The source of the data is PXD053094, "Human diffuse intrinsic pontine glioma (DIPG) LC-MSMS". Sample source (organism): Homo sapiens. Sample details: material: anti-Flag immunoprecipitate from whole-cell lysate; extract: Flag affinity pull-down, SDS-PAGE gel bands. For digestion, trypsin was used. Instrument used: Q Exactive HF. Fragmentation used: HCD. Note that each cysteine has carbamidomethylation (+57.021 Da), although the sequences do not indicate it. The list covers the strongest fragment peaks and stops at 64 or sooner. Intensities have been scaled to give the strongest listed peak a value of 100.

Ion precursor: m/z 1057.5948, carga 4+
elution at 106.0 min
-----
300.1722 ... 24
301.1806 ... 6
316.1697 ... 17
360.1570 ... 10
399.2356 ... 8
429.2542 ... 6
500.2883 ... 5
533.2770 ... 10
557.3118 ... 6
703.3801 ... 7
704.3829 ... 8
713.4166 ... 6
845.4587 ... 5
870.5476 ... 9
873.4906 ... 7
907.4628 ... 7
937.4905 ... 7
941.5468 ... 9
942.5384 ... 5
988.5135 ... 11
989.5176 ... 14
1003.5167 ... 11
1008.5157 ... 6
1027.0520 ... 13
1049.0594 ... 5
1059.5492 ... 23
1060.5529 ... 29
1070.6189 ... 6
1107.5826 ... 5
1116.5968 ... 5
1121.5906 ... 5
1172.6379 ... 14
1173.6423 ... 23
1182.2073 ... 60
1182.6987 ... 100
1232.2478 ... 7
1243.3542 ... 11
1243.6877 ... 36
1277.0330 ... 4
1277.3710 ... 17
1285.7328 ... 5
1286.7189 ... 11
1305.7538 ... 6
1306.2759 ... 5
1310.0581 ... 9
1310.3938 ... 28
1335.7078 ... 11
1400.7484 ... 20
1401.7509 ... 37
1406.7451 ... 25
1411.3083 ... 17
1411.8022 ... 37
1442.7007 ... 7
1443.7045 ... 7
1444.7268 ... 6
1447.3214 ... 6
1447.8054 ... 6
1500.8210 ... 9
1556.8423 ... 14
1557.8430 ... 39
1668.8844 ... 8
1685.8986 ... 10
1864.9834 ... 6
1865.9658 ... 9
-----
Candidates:
1) LWVTPGEREPAVAPDFVPFVQLRPLSALAEAGEAVLLLR	low, 60%
2) other	low, 40%
Explained peaks: 870.5476 [y8] | 1070.6189 [y10 +EA] | 1182.2073 [y22^2] | 1411.3083 [y26^2] | 1243.3542 [y35^3] | 1277.0330 [y36^3 +T] | 1310.0581 [y37^3 +V] | 300.1722 [b2 +LW] | 399.2356 [b3 +V] | 500.2883 [b4 +T] | 1335.7078 [b12] | 1406.7451 [b13 +A] | 1864.9834 [b17] | 360.1570 [internal PDF] | 1182.6987 [y22^2 13C] | 1243.6877 [y35^3 13C] | 1277.3710 [y36^3 13C] | 1310.3938 [y37^3 13C] | 1411.8022 [y26^2 13C]